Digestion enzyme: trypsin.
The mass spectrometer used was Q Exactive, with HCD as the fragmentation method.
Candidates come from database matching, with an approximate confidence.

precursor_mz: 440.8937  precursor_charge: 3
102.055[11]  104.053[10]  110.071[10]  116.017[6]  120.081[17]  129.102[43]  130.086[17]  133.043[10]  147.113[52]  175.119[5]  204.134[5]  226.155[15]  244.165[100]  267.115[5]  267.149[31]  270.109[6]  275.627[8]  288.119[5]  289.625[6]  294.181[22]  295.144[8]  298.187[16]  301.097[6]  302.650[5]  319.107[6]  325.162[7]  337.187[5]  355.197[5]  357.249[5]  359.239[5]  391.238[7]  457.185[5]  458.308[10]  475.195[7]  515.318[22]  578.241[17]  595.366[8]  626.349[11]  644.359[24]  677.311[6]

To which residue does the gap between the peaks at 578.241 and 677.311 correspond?
They sit 99.070 apart, and that matches valine (V) (residue mass 99.068).

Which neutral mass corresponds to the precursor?
The calculation (m/z − 1.00728) × 3 returns 1319.659 Da.

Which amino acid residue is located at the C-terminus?
K (lysine).

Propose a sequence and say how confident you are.
1. MKGTC[+57.0215]VEGTIPK	99%

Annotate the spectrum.
102.06  E immonium
104.05  M immonium
129.10  y1-H2O
130.09  y1-NH3
133.04  C(cam) immonium
147.11  y1
226.16  y2-H2O
244.17  y2
270.11  EGT-H2O internal
288.12  EGT internal
289.63  b5²⁺
301.10  GTC[+57.0215]-H2O internal
319.11  GTC[+57.0215] internal
357.25  y3
515.32  y5
578.24  b5
626.35  y6-H2O
644.36  y6
677.31  b6

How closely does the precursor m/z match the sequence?
Calculation gives m/z 440.8932, hence an error of +1.2 ppm.

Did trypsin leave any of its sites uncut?
It contains 1, located after K2.

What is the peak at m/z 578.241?
The ion observed at m/z 578.241 is b5. It represents the first 5 residues (MKGTC), charge 1+.

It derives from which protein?
Ubiquitin carboxyl-terminal hydrolase 7 (USP7, Q93009), residues 311 to 322.